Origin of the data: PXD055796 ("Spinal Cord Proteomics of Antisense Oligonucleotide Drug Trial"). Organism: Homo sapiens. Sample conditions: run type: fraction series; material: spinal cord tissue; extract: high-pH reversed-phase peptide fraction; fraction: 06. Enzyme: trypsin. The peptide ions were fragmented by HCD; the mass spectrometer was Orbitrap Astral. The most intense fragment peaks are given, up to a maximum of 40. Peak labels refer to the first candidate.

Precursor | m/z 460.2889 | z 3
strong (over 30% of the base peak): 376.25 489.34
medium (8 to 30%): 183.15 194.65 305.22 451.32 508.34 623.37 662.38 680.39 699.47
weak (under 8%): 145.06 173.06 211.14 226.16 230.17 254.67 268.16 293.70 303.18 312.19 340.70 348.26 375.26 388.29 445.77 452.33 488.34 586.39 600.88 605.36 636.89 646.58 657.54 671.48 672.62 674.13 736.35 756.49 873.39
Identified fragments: LP-CO internal at 183.15; LP internal at 211.14; y1^2 at 226.16; tag ion at 305.22; a1 at 348.26; b1 at 376.25; y5^2 at 445.77; y1 at 451.32; b2 at 489.34; b3 at 586.39
Putative peptide: [TMTpro]-ALPENVK[TMTpro] (moderate)
Observed mass: 1377.845 Da